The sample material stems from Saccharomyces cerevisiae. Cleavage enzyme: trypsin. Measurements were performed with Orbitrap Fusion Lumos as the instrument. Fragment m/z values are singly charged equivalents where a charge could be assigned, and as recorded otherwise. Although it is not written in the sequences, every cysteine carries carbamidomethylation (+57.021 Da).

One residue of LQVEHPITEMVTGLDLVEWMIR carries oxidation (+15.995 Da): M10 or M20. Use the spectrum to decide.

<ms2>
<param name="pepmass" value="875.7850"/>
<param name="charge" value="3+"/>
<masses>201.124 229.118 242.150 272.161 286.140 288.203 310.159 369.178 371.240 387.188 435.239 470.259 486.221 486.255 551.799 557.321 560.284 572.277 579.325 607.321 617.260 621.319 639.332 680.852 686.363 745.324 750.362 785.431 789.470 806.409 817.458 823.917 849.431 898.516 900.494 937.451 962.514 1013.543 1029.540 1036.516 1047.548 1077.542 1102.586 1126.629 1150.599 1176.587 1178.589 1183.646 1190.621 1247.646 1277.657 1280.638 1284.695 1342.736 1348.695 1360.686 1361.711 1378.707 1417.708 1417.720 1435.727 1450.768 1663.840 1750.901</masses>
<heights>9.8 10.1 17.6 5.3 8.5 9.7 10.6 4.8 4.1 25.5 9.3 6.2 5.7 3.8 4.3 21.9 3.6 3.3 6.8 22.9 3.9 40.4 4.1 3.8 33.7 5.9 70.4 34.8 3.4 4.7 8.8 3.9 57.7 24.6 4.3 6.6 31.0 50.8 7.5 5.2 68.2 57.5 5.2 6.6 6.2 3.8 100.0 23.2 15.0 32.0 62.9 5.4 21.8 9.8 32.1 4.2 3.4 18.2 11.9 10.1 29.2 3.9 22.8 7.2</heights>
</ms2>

It sits on M20: LQVEHPITEMVTGLDLVEWM[Oxidation]IR. M20 fits y5 at 750.362, b10 at 1178.589 and b11 at 1277.657; the alternative, M10, fails to.

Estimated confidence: 99%
Assigned peaks:
ion	m/z
internal-VT	201.124
internal-VE	229.118
b2	242.150
internal-TGL	272.161
internal-GLD	286.140
y2	288.203
y3-CH4SO	371.240
internal-TGLD	387.188
y3	435.239
b4	470.259
y4-CH4SO	557.321
internal-PITEM	572.277
a5	579.325
b5	607.321
y4	621.319
b11^2	639.332
b12-H2O^2	680.852
b6-H2O	686.363
y5	750.362
y6-CH4SO	785.431
b7	817.458
b15-NH3^2	823.917
y6	849.431
y7-CH4SO	898.516
b8-H2O	900.494
y7	962.514
y8-CH4SO	1013.543
b9-H2O	1029.540
b9	1047.548
y8	1077.542
y9-CH4SO	1126.629
a10	1150.599
b10	1178.589
y10-CH4SO	1183.646
y9	1190.621
y10	1247.646
b11	1277.657
y11-CH4SO	1284.695
y11	1348.695
b12-H2O	1360.686
b12	1378.707
b13-H2O	1417.720
b13	1435.727
b15	1663.840